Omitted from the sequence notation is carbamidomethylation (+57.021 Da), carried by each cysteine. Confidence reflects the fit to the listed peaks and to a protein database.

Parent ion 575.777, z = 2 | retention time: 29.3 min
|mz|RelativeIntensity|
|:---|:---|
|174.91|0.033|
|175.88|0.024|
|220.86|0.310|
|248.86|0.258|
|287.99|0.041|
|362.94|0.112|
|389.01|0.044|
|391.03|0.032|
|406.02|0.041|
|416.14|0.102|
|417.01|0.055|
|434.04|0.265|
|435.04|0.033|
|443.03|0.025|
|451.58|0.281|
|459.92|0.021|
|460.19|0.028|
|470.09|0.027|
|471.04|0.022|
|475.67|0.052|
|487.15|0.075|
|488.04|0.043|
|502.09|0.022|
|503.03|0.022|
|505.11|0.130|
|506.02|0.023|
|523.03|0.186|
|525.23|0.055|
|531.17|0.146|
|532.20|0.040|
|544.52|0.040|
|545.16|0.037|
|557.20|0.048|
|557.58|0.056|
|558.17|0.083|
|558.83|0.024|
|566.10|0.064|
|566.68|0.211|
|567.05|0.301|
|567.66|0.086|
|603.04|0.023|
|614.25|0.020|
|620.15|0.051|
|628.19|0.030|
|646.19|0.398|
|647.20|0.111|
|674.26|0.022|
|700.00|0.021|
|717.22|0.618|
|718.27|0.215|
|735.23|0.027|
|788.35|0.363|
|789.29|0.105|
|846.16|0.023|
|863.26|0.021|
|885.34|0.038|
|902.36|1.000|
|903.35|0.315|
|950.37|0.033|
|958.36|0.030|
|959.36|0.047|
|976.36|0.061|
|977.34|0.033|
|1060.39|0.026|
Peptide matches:
1. TFNAADDQIR [confident, 99%]
Molecular formula: C48H75N15O18; Theoretical neutral mass: 1149.5415 Da; Measured neutral mass: 1149.539 Da
Explained peaks:
  174.91 y1
  220.86 a2
  248.86 b2
  287.99 y2
  362.94 b3
  406.02 a4
  416.14 y3
  434.04 b4
  435.04 b4 13C
  451.58 y8^2
  487.15 b5-H2O
  505.11 b5
  506.02 b5 13C
  525.23 y9^2
  531.17 y4
  532.20 y4 13C
  567.05 precursor-H2O^2
  603.04 b6-NH3
  620.15 b6
  628.19 y5-H2O
  646.19 y5
  647.20 y5 13C
  717.22 y6
  718.27 y6 13C
  735.23 b7
  788.35 y7
  789.29 y7 13C
  846.16 b8-NH3
  863.26 b8
  885.34 y8-NH3
  902.36 y8
  903.35 y8 13C
  958.36 b9-H2O
  959.36 b9-NH3
  976.36 b9
  977.34 b9 13C

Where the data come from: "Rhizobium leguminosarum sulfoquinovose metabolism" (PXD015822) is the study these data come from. The sample under study is from Rhizobium cf. leguminosarum. Sample details: material: whole cell lysate; treatment: sulfoquinovose. Digestion protease: trypsin. Instrument: LTQ Orbitrap Elite, CID. Fragment tolerance: 0.5 m/z.